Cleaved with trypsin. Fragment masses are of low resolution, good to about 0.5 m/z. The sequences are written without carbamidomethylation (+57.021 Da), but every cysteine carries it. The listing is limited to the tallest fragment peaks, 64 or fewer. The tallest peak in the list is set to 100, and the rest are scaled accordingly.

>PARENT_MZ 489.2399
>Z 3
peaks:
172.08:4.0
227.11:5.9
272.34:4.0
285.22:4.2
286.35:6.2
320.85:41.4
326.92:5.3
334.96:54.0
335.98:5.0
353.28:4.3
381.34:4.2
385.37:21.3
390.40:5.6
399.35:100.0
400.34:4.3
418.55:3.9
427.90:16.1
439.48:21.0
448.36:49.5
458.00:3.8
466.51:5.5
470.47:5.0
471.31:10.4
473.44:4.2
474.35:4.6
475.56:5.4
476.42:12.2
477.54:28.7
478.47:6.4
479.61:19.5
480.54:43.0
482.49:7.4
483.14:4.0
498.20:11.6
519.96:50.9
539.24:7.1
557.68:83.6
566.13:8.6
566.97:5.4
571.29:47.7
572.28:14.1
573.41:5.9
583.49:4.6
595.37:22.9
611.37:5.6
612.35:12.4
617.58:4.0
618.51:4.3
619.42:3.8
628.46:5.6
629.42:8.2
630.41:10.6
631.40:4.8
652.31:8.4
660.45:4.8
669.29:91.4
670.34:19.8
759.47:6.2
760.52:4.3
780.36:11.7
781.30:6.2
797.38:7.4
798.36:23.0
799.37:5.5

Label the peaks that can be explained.
y4 498.20; y5 612.35; y6 669.29; y7 798.36; y8++ 448.36; b4 571.29; b6 797.38; b6++ 399.35; b7++ 427.90; b9++ 566.13; b11++ 660.45; b5++ or y6++ 334.96; y7-H2O or b6-NH3 780.36; b4 isotope 572.28; y6 isotope 670.34; y7 isotope 799.37

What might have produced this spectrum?
LRDWPEGNYTSK
Confidence in the match: secure, 99%

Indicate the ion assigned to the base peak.
Peak at m/z 399.35, assigned b6++: the first 6 residues (LRDWPE), charge 2+.

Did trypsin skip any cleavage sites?
1 altogether: after R2.